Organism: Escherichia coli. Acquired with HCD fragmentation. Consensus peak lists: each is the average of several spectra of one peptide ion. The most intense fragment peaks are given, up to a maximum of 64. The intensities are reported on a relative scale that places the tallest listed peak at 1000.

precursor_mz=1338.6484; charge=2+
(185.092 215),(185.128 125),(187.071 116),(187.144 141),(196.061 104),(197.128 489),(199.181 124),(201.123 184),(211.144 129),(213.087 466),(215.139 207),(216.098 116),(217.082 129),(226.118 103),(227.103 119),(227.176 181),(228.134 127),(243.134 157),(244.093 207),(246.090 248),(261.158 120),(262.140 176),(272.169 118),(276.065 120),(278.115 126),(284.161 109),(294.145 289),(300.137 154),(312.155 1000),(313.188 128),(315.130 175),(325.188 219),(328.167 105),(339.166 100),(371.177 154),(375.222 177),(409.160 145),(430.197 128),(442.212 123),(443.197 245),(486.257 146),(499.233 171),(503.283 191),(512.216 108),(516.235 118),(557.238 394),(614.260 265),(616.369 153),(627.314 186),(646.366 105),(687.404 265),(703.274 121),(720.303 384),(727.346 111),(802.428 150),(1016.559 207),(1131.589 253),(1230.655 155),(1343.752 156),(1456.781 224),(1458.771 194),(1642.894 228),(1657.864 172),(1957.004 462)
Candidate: DPVMNYPAMAQDLVDTLDALQIDK, 0.99
Molecular formula: C116H186N28O40S2
Theoretical neutral mass: 2675.2823 Da
Matched intensity: 75%
Residues the ladder does not order: D1-P2, P7-M9, A10-Q11, T16-L17, D23-K24
Ions assigned:
m/z 312.16: b3
m/z 197.13: int. PV
m/z 213.09: b2
m/z 1957.00: y18
m/z 557.24: b5
m/z 720.30: b6
m/z 294.15: b3-18
m/z 687.40: y6
m/z 614.26: int. PAMAQD
m/z 1131.59: y10
m/z 246.09: int. MN
m/z 443.20: b4
m/z 185.09: a2
m/z 1016.56: y9
m/z 215.14: int. TL
m/z 244.09: int. QD
m/z 1458.77: y13
m/z 503.28: y4
m/z 375.22: y3
m/z 262.14: y2
m/z 315.13: int. AQD
m/z 1657.86: y15
m/z 499.23: int. PAMAQ
m/z 1343.75: y12
m/z 1230.66: y11
m/z 300.14: int. PAM
m/z 371.18: int. PAMA
m/z 616.37: y5
m/z 802.43: y7
m/z 486.26: y4-17
m/z 409.16: int. MNY
m/z 187.14: int. TL-28
m/z 217.08: int. DT
m/z 313.19: int. ALQ
m/z 278.12: int. NY
m/z 185.13: int. AL
m/z 442.21: int. PVMN
m/z 703.27: b6-17
m/z 216.10: int. QD-28
m/z 187.07: int. DA
m/z 284.16: a3
m/z 328.17: int. PVM